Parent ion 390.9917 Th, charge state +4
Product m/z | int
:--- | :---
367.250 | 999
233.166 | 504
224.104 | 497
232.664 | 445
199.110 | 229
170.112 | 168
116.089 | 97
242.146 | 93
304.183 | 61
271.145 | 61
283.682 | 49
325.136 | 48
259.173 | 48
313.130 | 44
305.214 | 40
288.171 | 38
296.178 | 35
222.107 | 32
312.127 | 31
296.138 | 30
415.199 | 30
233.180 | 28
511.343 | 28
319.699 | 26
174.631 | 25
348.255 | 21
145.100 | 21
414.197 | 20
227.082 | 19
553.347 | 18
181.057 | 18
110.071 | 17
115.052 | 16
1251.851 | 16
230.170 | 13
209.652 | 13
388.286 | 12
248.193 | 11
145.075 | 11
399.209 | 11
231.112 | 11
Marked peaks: [(399.209, "y3 +HSR"), (110.071, "immonium H"), (305.214, "tag ion")]
Putative peptide: [TMTpro]-QK[TMTpro]PSIHSR (60%)
Observed mass: 1559.938 Da

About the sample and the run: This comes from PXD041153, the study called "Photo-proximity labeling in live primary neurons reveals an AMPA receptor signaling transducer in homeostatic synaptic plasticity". Species: Rattus norvegicus. Recorded for this sample: material: primary neurons. The digesting enzyme was trypsin. Acquisition instrument: Orbitrap Exploris 480. Charge deconvolution was applied to those fragments whose charge was readable.